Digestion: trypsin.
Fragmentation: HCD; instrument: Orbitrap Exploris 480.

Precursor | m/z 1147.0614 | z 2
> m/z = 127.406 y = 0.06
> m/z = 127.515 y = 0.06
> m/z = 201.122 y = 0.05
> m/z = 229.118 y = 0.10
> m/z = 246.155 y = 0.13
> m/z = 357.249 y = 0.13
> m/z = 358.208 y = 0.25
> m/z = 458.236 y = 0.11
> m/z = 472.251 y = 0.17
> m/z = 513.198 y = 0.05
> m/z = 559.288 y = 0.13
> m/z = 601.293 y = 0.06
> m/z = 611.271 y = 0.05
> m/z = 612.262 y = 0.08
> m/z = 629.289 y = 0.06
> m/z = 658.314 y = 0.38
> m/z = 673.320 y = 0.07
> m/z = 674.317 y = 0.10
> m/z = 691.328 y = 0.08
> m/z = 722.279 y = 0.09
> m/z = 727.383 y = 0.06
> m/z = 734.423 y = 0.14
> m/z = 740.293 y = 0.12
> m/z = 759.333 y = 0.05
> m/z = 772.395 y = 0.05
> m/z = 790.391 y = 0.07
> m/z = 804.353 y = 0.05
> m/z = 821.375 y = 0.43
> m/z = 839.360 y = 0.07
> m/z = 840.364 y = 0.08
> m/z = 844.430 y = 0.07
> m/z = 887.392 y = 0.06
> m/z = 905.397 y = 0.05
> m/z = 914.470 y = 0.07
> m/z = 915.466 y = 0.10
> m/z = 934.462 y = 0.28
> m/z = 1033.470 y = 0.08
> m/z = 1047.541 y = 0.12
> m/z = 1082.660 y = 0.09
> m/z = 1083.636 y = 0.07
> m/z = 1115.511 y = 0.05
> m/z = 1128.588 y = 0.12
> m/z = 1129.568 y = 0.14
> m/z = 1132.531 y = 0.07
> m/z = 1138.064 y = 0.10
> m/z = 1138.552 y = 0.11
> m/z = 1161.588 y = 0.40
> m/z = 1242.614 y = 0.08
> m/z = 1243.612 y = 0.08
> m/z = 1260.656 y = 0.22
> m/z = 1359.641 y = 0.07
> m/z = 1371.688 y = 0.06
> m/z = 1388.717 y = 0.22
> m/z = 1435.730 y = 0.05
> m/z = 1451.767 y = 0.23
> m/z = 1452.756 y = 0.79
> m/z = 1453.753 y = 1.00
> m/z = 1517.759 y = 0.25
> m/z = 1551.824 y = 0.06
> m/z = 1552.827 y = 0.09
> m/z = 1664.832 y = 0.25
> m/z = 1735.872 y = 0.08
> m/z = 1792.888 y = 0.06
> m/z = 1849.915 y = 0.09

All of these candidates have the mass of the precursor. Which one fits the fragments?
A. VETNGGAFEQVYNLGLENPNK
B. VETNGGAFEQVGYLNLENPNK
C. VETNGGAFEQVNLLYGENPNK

Chosen: C (VETNGGAFEQVNLLYGENPNK). Matched b and y ions by option: 16 for A, 16 for B and 20 for C.

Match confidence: 99%
Interpreted peaks: a2 at 201.122, b2 at 229.118, y3 at 358.208, y4 at 472.251, y5 at 601.293, b7-NH3 at 612.262, b7 at 629.289, y6 at 658.314, b8-NH3 at 759.333, y7-NH3 at 804.353, y7 at 821.375, b9-H2O at 887.392, b9 at 905.397, y8 at 934.462, y9 at 1047.541, b11 at 1132.531, precursor-NH3++ at 1138.552, y10 at 1161.588, y11 at 1260.656, b13 at 1359.641, y12-NH3 at 1371.688, y12 at 1388.717, y13 at 1517.759, y14 at 1664.832, y15 at 1735.872, y16 at 1792.888, y17 at 1849.915
Likely interfering peptide: VDSYGSMVPINNVAAVNTPDAR [z=2] - y2 at 246.155, y4 at 458.236, b7 at 740.293, y7 at 772.395, b8 at 839.360, y9 at 914.470, y14 at 1451.767